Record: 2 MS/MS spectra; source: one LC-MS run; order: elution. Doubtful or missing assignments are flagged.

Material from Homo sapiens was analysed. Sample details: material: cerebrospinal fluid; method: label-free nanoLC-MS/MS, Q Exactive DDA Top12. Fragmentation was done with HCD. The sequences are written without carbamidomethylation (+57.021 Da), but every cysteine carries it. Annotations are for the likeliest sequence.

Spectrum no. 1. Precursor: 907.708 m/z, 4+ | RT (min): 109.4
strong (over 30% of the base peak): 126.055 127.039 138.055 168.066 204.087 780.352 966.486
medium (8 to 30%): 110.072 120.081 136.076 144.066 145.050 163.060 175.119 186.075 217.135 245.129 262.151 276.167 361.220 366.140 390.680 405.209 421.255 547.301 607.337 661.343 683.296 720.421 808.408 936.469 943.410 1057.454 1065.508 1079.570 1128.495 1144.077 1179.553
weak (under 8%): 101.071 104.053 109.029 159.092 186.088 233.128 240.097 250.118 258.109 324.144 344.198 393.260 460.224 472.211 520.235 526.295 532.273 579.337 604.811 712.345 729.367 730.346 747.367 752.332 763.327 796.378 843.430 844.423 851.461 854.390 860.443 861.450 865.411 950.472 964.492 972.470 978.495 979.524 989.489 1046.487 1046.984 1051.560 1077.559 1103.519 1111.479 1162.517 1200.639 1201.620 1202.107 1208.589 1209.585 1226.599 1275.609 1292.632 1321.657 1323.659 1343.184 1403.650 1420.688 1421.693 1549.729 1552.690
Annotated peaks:
104.05	imm M
110.07	imm H
120.08	imm F
136.08	imm Y
159.09	imm W
175.12	y1
276.17	y2
344.20	internal PFV
390.68	y6^2
393.26	a4
405.21	y3
421.26	b4
472.21	y7^2
520.24	y4
579.34	a5
607.34	b5
683.30	y5
720.42	b6
763.33	y6-NH3
780.35	y6
851.46	b7
943.41	y7
966.49	b8
1046.49	y19^2
1046.98	y19^2 13C
1057.45	y8
1077.56	b20-H2O^2
1079.57	b9
1111.48	y9-NH3
1128.50	y9
1144.08	b21^2
1200.64	b22^2
1552.69	y14-NH3
ID: AVIHWIMDIPFVLSANLHGGDLVANYPYDETR via the M+1 peak, probability 0.80; alternatively AVIHWIMDIPFVLSAN(+0.98)LHGGDLVANYPYDETR, probability 0.05
Deamidation and a 13C precursor both add about 1 Da.
Source protein: Carboxypeptidase E (CPE, P16870)

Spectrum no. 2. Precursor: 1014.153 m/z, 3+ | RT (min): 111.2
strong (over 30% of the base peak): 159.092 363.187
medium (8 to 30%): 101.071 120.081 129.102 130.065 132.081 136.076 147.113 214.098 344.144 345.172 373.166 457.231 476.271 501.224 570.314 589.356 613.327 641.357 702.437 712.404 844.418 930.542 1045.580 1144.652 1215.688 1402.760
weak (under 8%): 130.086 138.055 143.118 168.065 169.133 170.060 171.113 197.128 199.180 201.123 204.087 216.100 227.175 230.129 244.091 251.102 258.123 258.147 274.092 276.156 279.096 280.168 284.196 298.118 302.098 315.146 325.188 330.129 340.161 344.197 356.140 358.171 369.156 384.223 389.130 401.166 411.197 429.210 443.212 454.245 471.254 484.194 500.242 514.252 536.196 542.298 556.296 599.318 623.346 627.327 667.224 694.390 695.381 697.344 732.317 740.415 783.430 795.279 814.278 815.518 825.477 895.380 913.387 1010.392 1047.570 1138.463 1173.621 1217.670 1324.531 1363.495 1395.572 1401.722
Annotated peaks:
101.07	imm Q
120.08	imm F
129.10	y1-H2O
130.09	y1-NH3
136.08	imm Y
143.12	internal AV-CO
147.11	y1
159.09	imm W
169.13	internal PV-CO
171.11	internal AV
197.13	internal PV
199.18	internal II-CO
201.12	internal LS
216.10	internal DQ-CO
227.18	internal II
230.13	y4-NH3^2
244.09	internal DQ
251.10	internal DY-CO
258.12	internal WA
258.15	y2-H2O
276.16	y2
279.10	internal DY
302.10	internal GED
315.15	internal WQ
325.19	internal QPV
330.13	internal VDD
344.14	internal DDI
344.20	internal PVF
345.17	a2
363.19	y3
373.17	b2
389.13	internal SGED
401.17	internal AVDD
443.21	internal VDDI
457.23	internal DDII
476.27	y4
484.19	b3-NH3
501.22	b3
589.36	y5
697.34	b5
702.44	y6
815.52	y7
844.42	b6
930.54	y8
1045.58	y9
1144.65	y10
1215.69	y11
ID: WWQPVFSGEDYDQWAVDDIIILSEK via the M+1 peak, probability 0.90
Modifications: none; Formula: C143H199N31O43; Calculated mass: 3038.4338 Da; Source protein: Reelin (RELN, P78509)